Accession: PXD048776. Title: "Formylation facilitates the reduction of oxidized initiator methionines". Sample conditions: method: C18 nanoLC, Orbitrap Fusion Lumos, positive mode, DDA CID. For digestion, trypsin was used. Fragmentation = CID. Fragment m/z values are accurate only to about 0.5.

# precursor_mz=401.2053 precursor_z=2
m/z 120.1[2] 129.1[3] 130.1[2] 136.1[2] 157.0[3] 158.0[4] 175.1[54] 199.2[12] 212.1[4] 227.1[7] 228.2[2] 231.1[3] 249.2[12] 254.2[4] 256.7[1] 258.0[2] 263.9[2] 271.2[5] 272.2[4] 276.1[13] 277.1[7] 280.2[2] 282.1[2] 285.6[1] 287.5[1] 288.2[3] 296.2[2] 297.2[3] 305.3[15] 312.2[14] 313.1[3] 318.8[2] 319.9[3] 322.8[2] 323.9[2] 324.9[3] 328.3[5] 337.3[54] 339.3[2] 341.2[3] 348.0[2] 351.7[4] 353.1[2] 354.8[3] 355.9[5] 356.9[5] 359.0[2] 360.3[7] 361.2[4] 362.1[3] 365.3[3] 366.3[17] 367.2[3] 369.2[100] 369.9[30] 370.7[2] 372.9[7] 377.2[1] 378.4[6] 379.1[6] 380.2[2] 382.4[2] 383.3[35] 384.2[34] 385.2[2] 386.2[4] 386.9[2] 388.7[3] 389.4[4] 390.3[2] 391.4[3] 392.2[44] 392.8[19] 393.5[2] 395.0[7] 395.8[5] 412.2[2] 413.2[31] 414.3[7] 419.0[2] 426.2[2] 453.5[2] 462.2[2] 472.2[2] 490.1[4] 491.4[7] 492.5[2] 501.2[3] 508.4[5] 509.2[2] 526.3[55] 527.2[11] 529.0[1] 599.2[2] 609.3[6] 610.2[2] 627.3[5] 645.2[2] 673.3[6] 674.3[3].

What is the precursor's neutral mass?
800.396 Da, the result of (m/z minus 1.00728) times 2.

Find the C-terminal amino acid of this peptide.
That is arginine (R).

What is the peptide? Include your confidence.
GAM(+15.99)LTHR (99%)

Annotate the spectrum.
ion	m/z
y4	526.3
y5²⁺	337.3
y1	175.1
prec-H2O²⁺	392.2
y3	413.2
b6-H2O²⁺	305.3
y2	312.2
b3	276.1
y4 isotope	527.2
y3 isotope	414.3
y5	673.3
b6-H2O	609.3
b6	627.3
b5	490.1
y1-NH3	158.0
y1-H2O	157.0
y5 isotope	674.3
b2	129.1
b5-H2O	472.2
b6-H2O isotope	610.2

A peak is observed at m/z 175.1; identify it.
The ion observed at m/z 175.1 is y1. It represents the last residue (R), charge 1+.

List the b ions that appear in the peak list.
b2, b3, b5 and b6.

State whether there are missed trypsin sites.
No missed sites.